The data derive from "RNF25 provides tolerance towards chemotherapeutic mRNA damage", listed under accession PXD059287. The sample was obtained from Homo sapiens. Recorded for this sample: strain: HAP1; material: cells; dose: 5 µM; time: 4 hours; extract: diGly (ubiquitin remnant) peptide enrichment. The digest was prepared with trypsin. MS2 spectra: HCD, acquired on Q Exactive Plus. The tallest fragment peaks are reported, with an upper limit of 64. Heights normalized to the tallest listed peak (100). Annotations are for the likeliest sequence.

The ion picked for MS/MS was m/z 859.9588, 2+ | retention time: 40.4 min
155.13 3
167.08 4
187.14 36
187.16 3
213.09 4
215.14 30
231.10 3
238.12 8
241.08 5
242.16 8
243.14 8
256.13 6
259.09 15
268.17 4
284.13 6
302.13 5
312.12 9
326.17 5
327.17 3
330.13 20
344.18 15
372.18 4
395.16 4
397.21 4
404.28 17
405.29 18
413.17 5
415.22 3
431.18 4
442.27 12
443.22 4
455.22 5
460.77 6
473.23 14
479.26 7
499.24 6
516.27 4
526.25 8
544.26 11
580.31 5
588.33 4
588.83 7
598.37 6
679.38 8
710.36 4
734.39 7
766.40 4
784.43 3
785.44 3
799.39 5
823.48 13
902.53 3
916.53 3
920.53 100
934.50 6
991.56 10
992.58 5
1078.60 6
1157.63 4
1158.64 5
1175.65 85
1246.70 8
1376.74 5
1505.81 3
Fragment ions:
155.13 → y1
242.16 → y2
442.27 → y4
598.37 → y6
823.48 → y8
920.53 → y9
460.77 → y9++
991.56 → y10
1078.60 → y11
1175.65 → y12
588.33 → y12++
1246.70 → y13
215.14 → b2
344.18 → b3
473.23 → b4
544.26 → b5
799.39 → b8
902.53 → y9-H2O
1157.63 → y12-H2O
1158.64 → y12-NH3
326.17 → b3-H2O
455.22 → b4-H2O
526.25 → b5-H2O
187.14 → a2
516.27 → a5
231.10 → int. EE-CO
238.12 → int. APS-H2O
241.08 → int. EE-H2O
243.14 → int. LE
256.13 → int. APS
259.09 → int. EE
312.12 → int. EEA-H2O
327.17 → int. APSA
330.13 → int. EEA
372.18 → int. LEE
443.22 → int. LEEA
479.26 → int. PPQGV
580.31 → int. PPQGVT
Candidates, best first: {"TLEEAPSAPPQGVTVSK[Label:13C(6)15N(2)]": "99%"}
Chemical formula: C68[13C]6H123N17[15N]2O27
Theoretical neutral mass: 1717.8978 Da
Error: +3.1 ppm
Intensity explained: 77%
Bonds covered: 12 of 16
Protein: Roundabout homolog 1 (ROBO1, Q9Y6N7)
Protein positions: 770-786